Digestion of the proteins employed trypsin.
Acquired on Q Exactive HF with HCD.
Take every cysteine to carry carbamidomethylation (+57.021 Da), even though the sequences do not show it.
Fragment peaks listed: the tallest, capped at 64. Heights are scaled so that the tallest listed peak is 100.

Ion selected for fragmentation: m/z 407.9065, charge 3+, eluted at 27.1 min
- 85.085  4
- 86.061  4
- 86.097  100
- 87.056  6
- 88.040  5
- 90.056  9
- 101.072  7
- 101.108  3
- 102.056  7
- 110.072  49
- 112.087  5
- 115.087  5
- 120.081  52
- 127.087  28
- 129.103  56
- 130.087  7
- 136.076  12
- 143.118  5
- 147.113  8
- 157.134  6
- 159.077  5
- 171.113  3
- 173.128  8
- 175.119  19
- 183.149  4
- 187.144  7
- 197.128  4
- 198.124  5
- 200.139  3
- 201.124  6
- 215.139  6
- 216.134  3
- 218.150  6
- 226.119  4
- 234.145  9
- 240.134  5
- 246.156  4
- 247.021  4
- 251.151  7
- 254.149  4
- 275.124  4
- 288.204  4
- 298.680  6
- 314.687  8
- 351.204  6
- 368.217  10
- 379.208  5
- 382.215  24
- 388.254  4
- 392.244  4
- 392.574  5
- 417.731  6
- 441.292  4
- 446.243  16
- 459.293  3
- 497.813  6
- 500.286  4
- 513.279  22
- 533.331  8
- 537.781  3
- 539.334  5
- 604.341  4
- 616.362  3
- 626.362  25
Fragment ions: y1 +A = 90.056, y2 +K = 218.150, y4 +GL = 388.254, y5 +A = 459.293, y6++ +H = 298.680, b4 = 513.279, b5 +L = 626.362, b6++ +H = 382.215, b7++ +A = 417.731, b8++ +G = 446.243, y2-H2O = 200.139, y2-NH3 = 201.124, b2-NH3++ = 127.087, internal GL-CO = 143.118, internal GL = 171.113, internal LH = 251.151, internal LHAG = 379.208, imm L/I = 86.097, imm D = 88.040, imm Q = 101.072, imm K = 101.108, imm H = 110.072, imm R-NH3 = 112.087
Candidates:
1) RLQDLHAGLKA, 0.99
Mods: none; Molecular formula: C53H92N18O15; Monoisotopic mass: 1220.6990 Da; Error: -1.0 ppm; Intensity explained: 51%; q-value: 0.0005; Order not fixed by the main ion series: R1-D4